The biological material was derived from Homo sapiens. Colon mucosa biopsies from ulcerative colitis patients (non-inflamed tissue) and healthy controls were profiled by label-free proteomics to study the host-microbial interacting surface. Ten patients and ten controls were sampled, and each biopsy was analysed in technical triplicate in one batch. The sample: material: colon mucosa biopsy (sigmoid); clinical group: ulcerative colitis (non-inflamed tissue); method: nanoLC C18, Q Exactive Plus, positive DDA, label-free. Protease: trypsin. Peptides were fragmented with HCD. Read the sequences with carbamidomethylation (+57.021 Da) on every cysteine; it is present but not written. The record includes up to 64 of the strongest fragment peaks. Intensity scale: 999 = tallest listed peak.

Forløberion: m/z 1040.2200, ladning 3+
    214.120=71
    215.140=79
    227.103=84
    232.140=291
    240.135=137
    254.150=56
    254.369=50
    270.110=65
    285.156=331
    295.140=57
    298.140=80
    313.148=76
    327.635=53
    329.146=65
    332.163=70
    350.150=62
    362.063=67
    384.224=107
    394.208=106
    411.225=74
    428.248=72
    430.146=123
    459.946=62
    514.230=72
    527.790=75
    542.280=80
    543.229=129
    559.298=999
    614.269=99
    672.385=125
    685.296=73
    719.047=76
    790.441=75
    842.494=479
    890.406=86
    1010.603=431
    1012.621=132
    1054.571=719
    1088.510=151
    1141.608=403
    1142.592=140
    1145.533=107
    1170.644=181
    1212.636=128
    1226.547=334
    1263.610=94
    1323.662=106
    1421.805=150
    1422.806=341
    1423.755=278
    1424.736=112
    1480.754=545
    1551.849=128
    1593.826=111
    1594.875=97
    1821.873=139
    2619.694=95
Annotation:
NV internal 214.120
PDG internal 270.110
b3 285.156
NVD internal 329.146
b4 384.224
LGEK internal 428.248
y9++ 527.790
y4-NH3 542.280
y4 559.298
y5 672.385
y7 842.494
y9 1054.571
y10 1141.608
y11 1212.636
y13 1423.755
y14 1480.754
y15 1593.826
Top hit: GLNVDQLNMLGEKLLGPNASPDGLIPWTR (0.90)
Chemical formula: C138H224N38O42S
Calculated mass: 3117.6281 Da
Intensity explained: 49%
Cleavages seen: 11 of 28
Protein's organism: Homo sapiens
Neutral mass: 3117.638 Da